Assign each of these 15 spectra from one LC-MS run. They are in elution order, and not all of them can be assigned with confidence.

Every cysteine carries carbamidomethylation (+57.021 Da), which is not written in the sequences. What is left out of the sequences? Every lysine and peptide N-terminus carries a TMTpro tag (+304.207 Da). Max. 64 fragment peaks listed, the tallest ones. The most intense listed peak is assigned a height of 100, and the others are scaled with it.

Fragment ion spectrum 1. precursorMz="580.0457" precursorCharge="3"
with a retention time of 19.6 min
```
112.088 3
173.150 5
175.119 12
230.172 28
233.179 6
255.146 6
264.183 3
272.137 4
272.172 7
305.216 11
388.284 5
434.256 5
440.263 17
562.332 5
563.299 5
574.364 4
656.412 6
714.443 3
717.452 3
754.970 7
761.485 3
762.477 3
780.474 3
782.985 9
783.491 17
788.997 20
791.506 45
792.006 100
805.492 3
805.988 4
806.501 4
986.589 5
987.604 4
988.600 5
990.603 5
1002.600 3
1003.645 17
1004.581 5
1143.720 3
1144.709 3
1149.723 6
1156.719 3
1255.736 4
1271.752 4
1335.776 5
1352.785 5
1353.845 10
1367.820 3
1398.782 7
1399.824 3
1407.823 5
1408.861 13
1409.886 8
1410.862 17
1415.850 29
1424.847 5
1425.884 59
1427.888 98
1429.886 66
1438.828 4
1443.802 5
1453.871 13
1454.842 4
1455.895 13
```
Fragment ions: {"y1 +R": 175.119, "y2 +P": 272.172, "y4 +PA": 440.263, "b1 +E": 434.256, "y2-NH3": 255.146, "parent-NH3+++": 574.364, "imm(R-NH3)": 112.088, "intact tag": 305.216}
Hits:
  EKKPAPR (prob. 90%)
Chemical formula: C60[13C]21H139N15[15N]6O19; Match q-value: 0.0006; Neutral mass: 1737.115 Da

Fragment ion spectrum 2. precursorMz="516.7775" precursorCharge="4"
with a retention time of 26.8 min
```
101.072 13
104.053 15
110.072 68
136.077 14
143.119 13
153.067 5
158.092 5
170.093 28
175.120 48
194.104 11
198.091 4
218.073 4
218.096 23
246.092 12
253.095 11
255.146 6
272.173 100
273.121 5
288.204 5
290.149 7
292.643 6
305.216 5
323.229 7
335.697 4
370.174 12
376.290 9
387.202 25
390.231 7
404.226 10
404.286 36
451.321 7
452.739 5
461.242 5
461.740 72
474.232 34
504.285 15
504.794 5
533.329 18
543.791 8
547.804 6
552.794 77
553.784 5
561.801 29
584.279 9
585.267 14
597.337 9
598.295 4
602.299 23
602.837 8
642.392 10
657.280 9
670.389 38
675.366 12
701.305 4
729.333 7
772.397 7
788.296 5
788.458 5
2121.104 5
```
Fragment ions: {"y1 +R": 175.120, "y2 +D": 290.149, "y3 +P": 387.202, "y3++": 194.104, "y4 +S": 474.232, "y5 +Q": 602.299, "y7 +GL": 772.397, "b1 +V": 404.286, "b2 +E": 533.329, "b3 +H": 670.389, "b3++": 335.697, "b4++ +H": 404.226, "b5++ +D": 461.740, "b7++ +LS": 561.801, "b10++ +VAG": 675.366, "y1-NH3": 158.092, "y2-NH3": 273.121, "y3-NH3": 370.174, "y5-H2O": 584.279, "y5-NH3": 585.267, "y5-H2O++": 292.643, "b5-H2O++": 452.739, "b7-H2O++": 552.794, "a1": 376.290, "a3": 642.392, "int(HD)": 253.095, "imm(Q)": 101.072, "imm(H)": 110.072, "intact tag": 305.216}
Hits:
  VEHHDLSVAGLQSPDR (prob. 99%)
Chemical formula: C82[13C]7H143N25[15N]2O29; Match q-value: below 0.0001; Neutral mass: 2063.081 Da

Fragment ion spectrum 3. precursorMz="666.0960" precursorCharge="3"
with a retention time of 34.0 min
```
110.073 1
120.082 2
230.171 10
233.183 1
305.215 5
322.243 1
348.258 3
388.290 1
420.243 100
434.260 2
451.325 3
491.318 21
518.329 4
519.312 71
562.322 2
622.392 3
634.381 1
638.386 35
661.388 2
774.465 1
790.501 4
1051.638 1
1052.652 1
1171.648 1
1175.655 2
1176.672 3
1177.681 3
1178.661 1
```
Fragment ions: {"y1 +K": 451.325, "y4 +PEL": 790.501, "b1 +E": 434.260, "b3 +GA": 562.322, "b4 +V": 661.388, "b5 +L": 774.465, "intact tag": 305.215}
Hits:
  EGAVLKPELK (prob. 90%)
Chemical formula: C73[13C]21H161N15[15N]6O24; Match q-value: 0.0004; Neutral mass: 1995.266 Da

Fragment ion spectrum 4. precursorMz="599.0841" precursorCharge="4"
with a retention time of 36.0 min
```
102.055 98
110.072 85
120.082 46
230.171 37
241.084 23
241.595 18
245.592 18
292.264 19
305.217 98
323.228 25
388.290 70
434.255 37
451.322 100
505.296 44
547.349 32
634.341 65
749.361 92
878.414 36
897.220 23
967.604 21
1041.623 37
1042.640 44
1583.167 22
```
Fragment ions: {"y1 +K": 451.322, "b1 +E": 434.255, "b2 +A": 505.296, "b3 +E": 634.341, "b4 +D": 749.361, "b5 +E": 878.414, "imm(E)": 102.055, "imm(F)": 120.082, "intact tag": 305.217}
Hits:
  EAEDEEEKNLFK (prob. 99%)
Chemical formula: C87[13C]21H172N18[15N]6O35; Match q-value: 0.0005; Neutral mass: 2392.307 Da

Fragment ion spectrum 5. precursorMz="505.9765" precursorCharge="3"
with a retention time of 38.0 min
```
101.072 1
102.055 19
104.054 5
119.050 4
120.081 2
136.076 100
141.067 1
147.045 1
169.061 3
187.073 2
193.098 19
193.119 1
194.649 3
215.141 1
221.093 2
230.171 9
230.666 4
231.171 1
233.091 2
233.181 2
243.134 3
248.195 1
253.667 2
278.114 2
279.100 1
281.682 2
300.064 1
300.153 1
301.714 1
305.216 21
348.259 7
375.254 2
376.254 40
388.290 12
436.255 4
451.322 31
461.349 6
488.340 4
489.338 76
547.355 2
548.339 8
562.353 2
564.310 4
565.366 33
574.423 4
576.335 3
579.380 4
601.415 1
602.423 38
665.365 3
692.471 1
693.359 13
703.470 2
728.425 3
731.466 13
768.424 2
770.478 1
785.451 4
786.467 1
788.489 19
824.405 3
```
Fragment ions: {"y1 +K": 451.322, "y2 +N": 565.366, "y3 +Y": 728.425, "y4 +G": 785.451, "b1 +A": 376.254, "b2 +L": 489.338, "b3 +L": 602.423, "b4 +E": 731.466, "b5 +G": 788.489, "y2-H2O": 547.355, "y2-NH3": 548.339, "y4-NH3": 768.424, "b5-H2O": 770.478, "a1": 348.259, "a3": 574.423, "a4": 703.470, "int(EG-H2O)": 169.061, "int(EG)": 187.073, "int(GY-CO)": 193.098, "int(LE-CO)": 215.141, "int(GY)": 221.093, "int(LE)": 243.134, "int(YN)": 278.114, "imm(E)": 102.055, "imm(Y)": 136.076, "intact tag": 305.216}
Hits:
  ALLEGYNK (prob. 99%)
Chemical formula: C57[13C]14H116N12[15N]4O19; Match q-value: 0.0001; Neutral mass: 1514.908 Da

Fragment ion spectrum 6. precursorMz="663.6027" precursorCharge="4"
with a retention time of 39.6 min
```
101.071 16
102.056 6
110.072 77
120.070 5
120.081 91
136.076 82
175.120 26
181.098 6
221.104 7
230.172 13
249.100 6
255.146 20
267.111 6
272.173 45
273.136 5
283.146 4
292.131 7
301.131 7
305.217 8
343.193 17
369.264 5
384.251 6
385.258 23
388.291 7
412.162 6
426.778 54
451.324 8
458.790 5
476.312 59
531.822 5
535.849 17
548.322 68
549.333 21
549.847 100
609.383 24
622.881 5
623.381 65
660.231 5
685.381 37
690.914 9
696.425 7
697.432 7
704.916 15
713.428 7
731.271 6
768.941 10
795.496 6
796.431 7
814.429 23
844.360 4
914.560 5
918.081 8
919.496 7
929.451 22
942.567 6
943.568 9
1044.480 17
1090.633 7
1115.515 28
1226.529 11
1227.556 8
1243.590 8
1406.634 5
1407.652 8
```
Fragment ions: {"y1 +R": 175.120, "y2 +P": 272.173, "y3 +I": 385.258, "y4 +Y": 548.322, "y5 +H": 685.381, "y5++": 343.193, "y6 +E": 814.429, "y7 +D": 929.451, "y8 +D": 1044.480, "y9 +A": 1115.515, "y11 +YQ": 1406.634, "b1++ +K": 369.264, "b2++ +D": 426.778, "b3++ +V": 476.312, "b4++ +F": 549.847, "b5++ +F": 623.381, "b6++ +Y": 704.916, "b7++ +Q": 768.941, "b10++ +ADD": 919.496, "y2-NH3": 255.146, "int(EH-H2O)": 249.100, "int(EH)": 267.111, "int(HY-CO)": 273.136, "int(YQ)": 292.131, "int(HY)": 301.131, "imm(Q)": 101.071, "imm(E)": 102.056, "imm(H)": 110.072, "imm(F)": 120.081, "imm(Y)": 136.076, "intact tag": 305.217}
Hits:
  KDVFFYQADDEHYIPR (prob. 99%)
Chemical formula: C111[13C]14H181N25[15N]4O34; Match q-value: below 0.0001; Neutral mass: 2650.382 Da

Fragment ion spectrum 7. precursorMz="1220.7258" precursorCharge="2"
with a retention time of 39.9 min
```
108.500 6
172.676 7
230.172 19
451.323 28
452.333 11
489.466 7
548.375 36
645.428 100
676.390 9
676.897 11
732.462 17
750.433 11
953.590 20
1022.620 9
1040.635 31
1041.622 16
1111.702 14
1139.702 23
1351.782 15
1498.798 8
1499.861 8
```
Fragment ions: {"y1 +K": 451.323, "y2 +P": 548.375, "y3 +P": 645.428, "y4 +S": 732.462, "b3 +SKE": 953.590, "b4 +S": 1040.635, "b5 +V": 1139.702, "b7 +PD": 1351.782, "b7++": 676.390, "b4-H2O": 1022.620, "a5": 1111.702, "b7++ 13C": 676.897}
Hits:
  SKESVPDFPLSPPK (prob. 99%)
Chemical formula: C94[13C]21H185N19[15N]6O31; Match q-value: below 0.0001; Neutral mass: 2439.437 Da

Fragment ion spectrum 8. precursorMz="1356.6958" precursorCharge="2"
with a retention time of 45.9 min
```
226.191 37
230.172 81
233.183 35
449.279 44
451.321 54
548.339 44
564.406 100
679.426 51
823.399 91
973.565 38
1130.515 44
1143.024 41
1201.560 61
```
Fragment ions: {"y1 +K": 451.321, "y2 +L": 564.406, "y3 +D": 679.426, "b3 +GSV": 548.339, "b5 +CD": 823.399, "b8 +GSY": 1130.515, "b9 +A": 1201.560}
Hits:
  GSVCDGSYAPDYSLSAVDLK (prob. 90%)
Chemical formula: C106[13C]14H188N24[15N]4O40S; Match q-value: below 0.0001; Neutral mass: 2711.377 Da

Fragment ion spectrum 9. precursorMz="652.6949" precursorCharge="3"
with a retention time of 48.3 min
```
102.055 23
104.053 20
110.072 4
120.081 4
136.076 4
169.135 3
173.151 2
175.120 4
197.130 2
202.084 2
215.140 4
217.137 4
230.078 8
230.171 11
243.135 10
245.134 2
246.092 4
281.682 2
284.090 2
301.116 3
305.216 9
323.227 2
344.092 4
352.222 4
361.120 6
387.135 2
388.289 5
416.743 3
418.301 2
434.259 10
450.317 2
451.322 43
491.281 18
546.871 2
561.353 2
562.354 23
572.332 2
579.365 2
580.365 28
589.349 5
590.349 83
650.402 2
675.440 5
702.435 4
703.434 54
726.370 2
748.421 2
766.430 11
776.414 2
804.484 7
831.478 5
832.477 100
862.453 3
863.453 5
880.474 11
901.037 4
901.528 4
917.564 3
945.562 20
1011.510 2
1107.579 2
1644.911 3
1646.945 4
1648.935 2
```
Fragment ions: {"y1 +K": 451.322, "y2 +E": 580.365, "y4 +DA": 766.430, "y5 +N": 880.474, "y6 +M": 1011.510, "b1 +E": 434.259, "b2 +G": 491.281, "b3 +V": 590.349, "b4 +I": 703.434, "b5 +E": 832.477, "b6 +L": 945.562, "y2-H2O++": 281.682, "y4-H2O": 748.421, "y5-NH3": 863.453, "y7-NH3": 1107.579, "a3": 562.354, "a4": 675.440, "a5": 804.484, "a6": 917.564, "int(ND-CO)": 202.084, "int(IE-CO)": 215.140, "int(LM-CO)": 217.137, "int(ND)": 230.078, "int(IE)": 243.135, "int(LM)": 245.134, "int(MN)": 246.092, "int(NDA)": 301.116, "int(MND)": 361.120, "imm(E)": 102.055, "imm(M)": 104.053, "intact tag": 305.216}
Hits:
  EGVIELMNDAEK (prob. 99%)
Chemical formula: C72[13C]14H144N16[15N]4O28S; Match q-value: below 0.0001; Neutral mass: 1955.063 Da

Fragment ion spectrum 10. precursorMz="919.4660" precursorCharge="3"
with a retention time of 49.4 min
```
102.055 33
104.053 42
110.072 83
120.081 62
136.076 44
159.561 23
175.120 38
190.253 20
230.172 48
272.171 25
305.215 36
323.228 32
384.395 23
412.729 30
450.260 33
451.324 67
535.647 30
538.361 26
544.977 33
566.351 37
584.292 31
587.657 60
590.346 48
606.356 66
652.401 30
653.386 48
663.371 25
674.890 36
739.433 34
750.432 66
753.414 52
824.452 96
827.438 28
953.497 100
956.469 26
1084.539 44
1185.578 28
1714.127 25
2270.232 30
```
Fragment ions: {"y1 +K": 451.324, "y2 +S": 538.361, "y3 +N": 652.401, "y4 +S": 739.433, "b3 +GLD": 590.346, "b4 +Y": 753.414, "b5 +A": 824.452, "b6 +E": 953.497, "b7 +M": 1084.539, "b8 +T": 1185.578, "y8-H2O++": 584.292, "imm(E)": 102.055, "imm(M)": 104.053, "imm(Y)": 136.076, "intact tag": 305.215}
Hits:
  GLDYAEMTATTLETESSNSK (prob. 99%)
Chemical formula: C104[13C]14H192N24[15N]4O44S; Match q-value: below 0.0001; Neutral mass: 2755.376 Da

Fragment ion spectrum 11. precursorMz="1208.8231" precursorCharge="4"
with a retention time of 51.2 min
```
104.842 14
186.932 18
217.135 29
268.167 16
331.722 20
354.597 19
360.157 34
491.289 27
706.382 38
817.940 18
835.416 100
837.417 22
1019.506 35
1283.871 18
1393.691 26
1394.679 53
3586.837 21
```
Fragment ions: {"y11": 1393.691, "b4": 706.382, "b5 +E": 835.416, "b7 +PS": 1019.506, "int(PFD)": 360.157}
Hits:
  ADSQEPSPFDSQQPTMLEEEEVMIAHAHPQEVYNEYVPR (prob. 60%)
Neutral mass: 4831.263 Da

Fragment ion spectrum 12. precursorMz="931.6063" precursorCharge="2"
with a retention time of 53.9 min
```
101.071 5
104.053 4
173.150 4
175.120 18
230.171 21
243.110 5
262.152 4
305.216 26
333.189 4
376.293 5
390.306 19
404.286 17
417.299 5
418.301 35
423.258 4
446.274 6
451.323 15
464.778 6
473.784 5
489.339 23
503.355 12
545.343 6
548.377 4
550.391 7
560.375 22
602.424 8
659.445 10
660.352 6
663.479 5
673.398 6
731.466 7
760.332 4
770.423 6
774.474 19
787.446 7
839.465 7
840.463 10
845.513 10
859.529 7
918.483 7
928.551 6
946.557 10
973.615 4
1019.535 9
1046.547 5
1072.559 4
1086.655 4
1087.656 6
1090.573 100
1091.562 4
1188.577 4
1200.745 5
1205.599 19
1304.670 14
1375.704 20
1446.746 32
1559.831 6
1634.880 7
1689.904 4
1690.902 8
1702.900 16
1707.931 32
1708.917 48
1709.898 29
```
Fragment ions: {"y1 +K": 451.323, "y2 +V": 550.391, "y3 +L": 663.479, "b1 +V": 404.286, "b2 +V": 503.355, "b3 +V": 602.424, "b4 +E": 731.466, "b5 +Q": 859.529, "b7 +LN": 1086.655, "a1": 376.293, "imm(Q)": 101.071, "intact tag": 305.216}
Hits:
  VVVEQLNLLVK (prob. 90%)
Chemical formula: C74[13C]14H154N16[15N]4O22; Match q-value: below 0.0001; Neutral mass: 1861.198 Da
Likely also present: LAAVDATMNQVLASR [z=2] - y1 175.120, y2 262.152, y3 333.189, y4 446.274, b2 489.339, y5 545.343, b3 560.375, b4 659.445, b5 774.474, y7 787.446, b6 845.513, y8 918.483, b7 946.557, y9 1019.535, y10 1090.573, y11 1205.599, y12 1304.670, y13 1375.704, y14 1446.746

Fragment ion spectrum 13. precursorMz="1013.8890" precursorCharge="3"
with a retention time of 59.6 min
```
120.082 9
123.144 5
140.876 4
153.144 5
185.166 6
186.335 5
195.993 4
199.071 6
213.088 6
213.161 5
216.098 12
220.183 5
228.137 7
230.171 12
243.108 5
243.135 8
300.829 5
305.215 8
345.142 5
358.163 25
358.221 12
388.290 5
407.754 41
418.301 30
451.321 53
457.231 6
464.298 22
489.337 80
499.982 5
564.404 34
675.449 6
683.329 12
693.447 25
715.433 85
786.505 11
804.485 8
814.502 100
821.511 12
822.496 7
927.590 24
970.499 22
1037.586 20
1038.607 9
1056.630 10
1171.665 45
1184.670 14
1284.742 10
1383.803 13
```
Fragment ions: {"y1 +K": 451.321, "y2 +L": 564.404, "y3 +E": 693.447, "y4 +Q": 821.511, "y6 +SE": 1037.586, "y7 +F": 1184.670, "b1 +L": 418.301, "b2 +A": 489.337, "b4 +PE": 715.433, "b5 +V": 814.502, "b6 +L": 927.590, "b7 +E": 1056.630, "b8 +D": 1171.665, "b9 +L": 1284.742, "b10 +V": 1383.803, "y3-H2O": 675.449, "y4-NH3": 804.485, "b7-H2O": 1038.607, "a5": 786.505, "int(VL-CO)": 185.166, "int(VL)": 213.161, "int(NT)": 216.098, "int(VQ)": 228.137, "int(QN)": 243.108, "int(LE)": 243.135, "int(NTE)": 345.142, "int(LED)": 358.163, "int(VLED)": 457.231, "int(PEVLED)": 683.329, "imm(F)": 120.082, "intact tag": 305.215}
Hits:
  LAPEVLEDLVQNTEFSEQELK (prob. 99%)
Chemical formula: C123[13C]14H221N27[15N]4O45; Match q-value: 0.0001; Neutral mass: 3038.645 Da

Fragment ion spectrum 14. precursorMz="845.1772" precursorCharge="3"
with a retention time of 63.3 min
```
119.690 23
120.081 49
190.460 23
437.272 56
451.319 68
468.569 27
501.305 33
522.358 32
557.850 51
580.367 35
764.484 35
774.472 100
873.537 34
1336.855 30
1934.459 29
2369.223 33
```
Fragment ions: {"y1 +K": 451.319, "y2 +E": 580.367, "y4 +AI": 764.484, "b4": 774.472, "b5 +V": 873.537}
Hits:
  INIEVQLASELAIAAIEK (prob. 90%)
Chemical formula: C102[13C]14H199N23[15N]4O34; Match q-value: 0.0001; Neutral mass: 2532.510 Da

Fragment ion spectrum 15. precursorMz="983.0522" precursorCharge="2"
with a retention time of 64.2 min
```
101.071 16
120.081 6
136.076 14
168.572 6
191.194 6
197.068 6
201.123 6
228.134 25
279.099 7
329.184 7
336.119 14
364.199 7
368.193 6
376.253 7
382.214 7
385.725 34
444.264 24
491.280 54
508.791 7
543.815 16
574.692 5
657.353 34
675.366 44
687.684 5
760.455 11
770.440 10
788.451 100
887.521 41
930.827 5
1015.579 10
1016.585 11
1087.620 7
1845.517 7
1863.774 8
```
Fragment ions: {"b1 +A": 376.253, "b2 +D": 491.280, "b4 +PS": 675.366, "b5 +I": 788.451, "b6 +V": 887.521, "b7 +Q": 1015.579, "b4-H2O": 657.353, "b5-H2O": 770.440, "a5": 760.455, "int(SI)": 201.123, "int(VQ)": 228.134, "int(YD)": 279.099, "int(YDG)": 336.119, "imm(Q)": 101.071, "imm(Y)": 136.076, "b7 13C": 1016.585}
Hits:
  ADPSIVQALSLYDGLV (prob. 90%)
Chemical formula: C83[13C]7H146N18[15N]2O28; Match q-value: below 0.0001; Neutral mass: 1964.090 Da

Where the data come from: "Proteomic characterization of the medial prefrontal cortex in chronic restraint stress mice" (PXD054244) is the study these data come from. In terms of species, the sample is from Mus musculus. Experimental condition: material: medial prefrontal cortex. Enzyme: trypsin. Instrument used: Orbitrap Fusion Lumos.